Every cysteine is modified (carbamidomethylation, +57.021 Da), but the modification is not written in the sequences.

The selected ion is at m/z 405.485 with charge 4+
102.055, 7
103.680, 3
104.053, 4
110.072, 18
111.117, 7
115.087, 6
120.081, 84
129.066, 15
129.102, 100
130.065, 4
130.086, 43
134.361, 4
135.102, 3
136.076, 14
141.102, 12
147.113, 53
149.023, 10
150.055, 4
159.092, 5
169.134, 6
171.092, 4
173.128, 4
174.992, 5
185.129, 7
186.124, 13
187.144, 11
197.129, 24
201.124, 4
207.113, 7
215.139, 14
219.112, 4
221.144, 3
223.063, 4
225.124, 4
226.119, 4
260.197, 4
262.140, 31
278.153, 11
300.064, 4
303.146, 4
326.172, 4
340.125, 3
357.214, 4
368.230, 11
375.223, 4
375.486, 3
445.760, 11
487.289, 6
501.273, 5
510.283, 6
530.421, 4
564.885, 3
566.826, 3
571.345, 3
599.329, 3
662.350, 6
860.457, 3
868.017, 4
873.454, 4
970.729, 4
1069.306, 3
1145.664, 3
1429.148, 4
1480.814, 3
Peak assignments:
y1-H2O: 129.102
y1: 147.113
y1-NH3: 130.086
y2: 262.140
Y immonium: 136.076
b4-H2O: 368.230
y7++: 445.760
E immonium: 102.055
b5: 487.289
y8++: 510.283
y8-H2O++: 501.273
y3: 375.223
y3-H2O: 357.214
y5: 571.345
y9++: 566.826
Matches:
#1 TGKVTLEYRPVIDK: 99%
Molecular formula: C73H123N19O22
Cleavages seen: 7 of 13
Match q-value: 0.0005

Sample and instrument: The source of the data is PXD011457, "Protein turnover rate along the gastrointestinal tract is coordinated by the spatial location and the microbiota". Organism of origin: Mus musculus. Experimental condition: fraction: SAX fraction pH 3. Peptides were generated by digestion with trypsin. Fragmented by HCD.